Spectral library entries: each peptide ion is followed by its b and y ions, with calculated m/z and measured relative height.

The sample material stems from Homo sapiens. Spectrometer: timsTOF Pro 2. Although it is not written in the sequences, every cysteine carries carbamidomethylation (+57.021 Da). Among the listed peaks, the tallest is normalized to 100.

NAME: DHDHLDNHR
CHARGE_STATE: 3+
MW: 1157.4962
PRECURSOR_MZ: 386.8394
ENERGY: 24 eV
253.093 : 61 <b(2)>
312.178 : 32 <y(2)>
367.149 : 69 <b(6)^2+>
368.120 : 33 <b(3)>
396.199 : 38 <y(6)^2+>
426.221 : 34 <y(3)>
453.712 : 53 <y(7)^2+>
505.179 : 66 <b(4)>
522.242 : 74 <y(8)^2+>
541.248 : 100 <y(4)>
618.263 : 55 <b(5)>
654.332 : 49 <y(5)>
733.290 : 11 <b(6)>
847.333 : 60 <b(7)>
$$$$

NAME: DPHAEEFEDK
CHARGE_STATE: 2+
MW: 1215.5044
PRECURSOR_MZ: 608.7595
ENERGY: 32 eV
262.140 : 40 <y(2)>
350.146 : 48 <b(3)>
391.182 : 57 <y(3)>
421.183 : 78 <b(4)>
538.251 : 59 <y(4)>
550.226 : 19 <b(5)>
667.293 : 38 <y(5)>
679.268 : 43 <b(6)>
796.336 : 40 <y(6)>
867.373 : 100 <y(7)>
1004.432 : 62 <y(8)>
$$$$

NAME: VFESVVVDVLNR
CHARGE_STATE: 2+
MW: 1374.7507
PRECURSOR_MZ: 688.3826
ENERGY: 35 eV
247.144 : 55 <b(2)>
376.187 : 16 <b(3)>
402.246 : 48 <y(3)>
463.219 : 69 <b(4)>
501.314 : 69 <y(4)>
562.287 : 64 <b(5)>
616.341 : 73 <y(5)>
661.356 : 18 <b(6)>
715.410 : 90 <y(6)>
814.478 : 100 <y(7)>
875.451 : 55 <b(8)>
913.547 : 49 <y(8)>
1000.579 : 63 <y(9)>
1129.621 : 16 <y(10)>
$$$$

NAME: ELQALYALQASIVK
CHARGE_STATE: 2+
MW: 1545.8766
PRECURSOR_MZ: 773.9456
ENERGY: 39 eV
246.181 : 21 <y(2)>
359.265 : 26 <y(3)>
371.193 : 54 <b(3)>
442.230 : 55 <b(4)>
446.297 : 49 <y(4)>
517.334 : 45 <y(5)>
555.314 : 49 <b(5)>
645.393 : 100 <y(6)>
718.377 : 53 <b(6)>
758.477 : 68 <y(7)>
789.414 : 12 <b(7)>
829.514 : 64 <y(8)>
902.498 : 45 <b(8)>
992.578 : 84 <y(9)>
1105.662 : 49 <y(10)>
1176.699 : 22 <y(11)>
$$$$

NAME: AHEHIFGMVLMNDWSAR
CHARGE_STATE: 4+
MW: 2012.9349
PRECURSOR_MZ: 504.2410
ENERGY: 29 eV
209.103 : 30 <b(2)>
246.156 : 20 <y(2)>
333.188 : 100 <y(3)>
338.146 : 17 <b(3)>
368.182 : 49 <b(6)^2+>
396.693 : 51 <b(7)^2+>
440.193 : 24 <y(7)^2+>
462.213 : 32 <b(8)^2+>
475.205 : 45 <b(4)>
511.747 : 28 <b(9)^2+>
519.267 : 85 <y(4)>
588.289 : 24 <b(5)>
634.294 : 38 <y(5)>
735.357 : 22 <b(6)>
748.337 : 42 <y(6)>
748.345 : 11 <b(13)^2+>
792.379 : 20 <b(7)>
879.378 : 11 <y(7)>
923.419 : 28 <b(8)>
1022.488 : 12 <b(9)>
1135.572 : 10 <b(10)>
$$$$

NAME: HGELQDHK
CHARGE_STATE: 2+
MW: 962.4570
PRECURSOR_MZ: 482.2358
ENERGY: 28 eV
284.172 : 64 <y(2)>
324.130 : 100 <b(3)>
565.273 : 15 <b(5)>
640.341 : 42 <y(5)>
680.300 : 34 <b(6)>
826.405 : 73 <y(7)>
$$$$

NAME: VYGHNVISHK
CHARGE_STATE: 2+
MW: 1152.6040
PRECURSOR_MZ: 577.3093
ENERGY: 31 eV
484.288 : 26 <y(4)>
571.262 : 87 <b(5)>
583.356 : 77 <y(5)>
783.415 : 100 <b(7)>
870.447 : 53 <b(8)>
891.480 : 49 <y(8)>
$$$$